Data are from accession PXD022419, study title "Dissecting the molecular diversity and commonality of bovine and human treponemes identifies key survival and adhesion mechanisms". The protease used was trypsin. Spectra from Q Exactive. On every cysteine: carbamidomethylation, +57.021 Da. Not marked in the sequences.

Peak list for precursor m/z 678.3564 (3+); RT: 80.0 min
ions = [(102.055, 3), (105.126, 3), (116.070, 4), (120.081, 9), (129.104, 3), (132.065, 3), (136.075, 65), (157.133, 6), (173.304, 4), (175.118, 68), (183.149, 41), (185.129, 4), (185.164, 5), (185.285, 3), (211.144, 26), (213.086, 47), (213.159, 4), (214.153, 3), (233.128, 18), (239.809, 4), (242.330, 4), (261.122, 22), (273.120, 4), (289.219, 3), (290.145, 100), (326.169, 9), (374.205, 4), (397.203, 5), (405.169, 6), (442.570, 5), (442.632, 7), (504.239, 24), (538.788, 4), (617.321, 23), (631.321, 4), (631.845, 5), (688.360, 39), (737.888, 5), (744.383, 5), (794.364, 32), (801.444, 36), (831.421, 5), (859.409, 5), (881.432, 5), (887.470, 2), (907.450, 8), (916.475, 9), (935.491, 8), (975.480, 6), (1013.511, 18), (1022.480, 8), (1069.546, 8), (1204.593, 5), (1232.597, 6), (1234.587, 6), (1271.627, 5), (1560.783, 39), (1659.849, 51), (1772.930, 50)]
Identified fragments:
- y1 +R, 175.118
- y2 +D, 290.145
- y3 +D, 405.169
- y4 +V, 504.239
- y5 +I, 617.321
- y6 +A, 688.360
- y7 +I, 801.444
- y8 +D, 916.475
- y9 +P, 1013.511
- y14, 1560.783
- y15 +V, 1659.849
- y16 +L, 1772.930
- y17^2 +P, 935.491
- b2 +YP, 261.122
- b3 +L, 374.205
- b7, 794.364
- b8 +I, 907.450
- y2-17, 273.120
- a2, 233.128
- int IA-28, 157.133
- int PL-28, 183.149
- int IA, 185.129
- int LV-28, 185.164
- int PL, 211.144
- int PD, 213.086
- int LV, 213.159
- int IPD, 326.169
- int PDIA, 397.203
- imm(Y), 136.075
Assignment: YPLVSPDIIPDIAIVDDR with a sodium ion in place of a proton (+21.982 Da) (unlocalised), probability 0.90
Neutral mass: 2032.047 Da